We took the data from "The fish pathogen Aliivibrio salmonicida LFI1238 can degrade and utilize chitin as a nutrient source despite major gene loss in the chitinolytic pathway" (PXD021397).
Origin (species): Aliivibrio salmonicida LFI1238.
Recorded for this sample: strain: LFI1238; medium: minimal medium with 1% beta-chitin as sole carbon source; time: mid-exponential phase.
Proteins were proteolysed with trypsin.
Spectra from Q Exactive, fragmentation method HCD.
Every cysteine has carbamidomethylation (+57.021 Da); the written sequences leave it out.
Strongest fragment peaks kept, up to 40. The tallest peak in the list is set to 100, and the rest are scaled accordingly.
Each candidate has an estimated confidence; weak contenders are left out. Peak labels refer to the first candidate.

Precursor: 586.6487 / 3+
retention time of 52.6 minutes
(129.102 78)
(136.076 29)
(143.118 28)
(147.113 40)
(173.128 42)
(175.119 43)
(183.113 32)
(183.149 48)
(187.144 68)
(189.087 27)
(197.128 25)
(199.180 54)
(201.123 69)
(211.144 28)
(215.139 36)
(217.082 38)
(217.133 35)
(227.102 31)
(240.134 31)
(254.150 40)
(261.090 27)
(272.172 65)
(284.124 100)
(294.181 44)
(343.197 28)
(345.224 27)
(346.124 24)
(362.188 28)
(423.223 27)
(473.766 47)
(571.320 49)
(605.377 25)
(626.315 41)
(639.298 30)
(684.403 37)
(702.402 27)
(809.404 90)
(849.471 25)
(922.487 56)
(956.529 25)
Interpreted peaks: 147.113 = y1 +K, 294.181 = y2 +F, 423.223 = y3 +E, 639.298 = y5 +TD, 809.404 = y7 +GL, 922.487 = y8 +L, 201.123 = b2 +IS, 343.197 = b4 +AA, 626.315 = b7 +PAD, 129.102 = y1-H2O, 183.113 = b2-H2O, 254.150 = b3-H2O, 173.128 = a2, 240.134 = internal AAP, 284.124 = internal PAD, 346.124 = internal TDE
Peptide: ISAAPADPILGLTDEFK
Match confidence: 99%
Next best: -
Mods: none | Formula: C80H128N18O26 | Monoisotopic mass: 1756.9247 Da | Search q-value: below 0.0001 | Protein match: Aminotransferase (aspC, B6EMI6) | Location: 8-24 | Precursor neutral mass: 1756.924 Da | Stretches of unproven order: I1-S2, P5-D7, P8-I9, G11-L12, T13-D14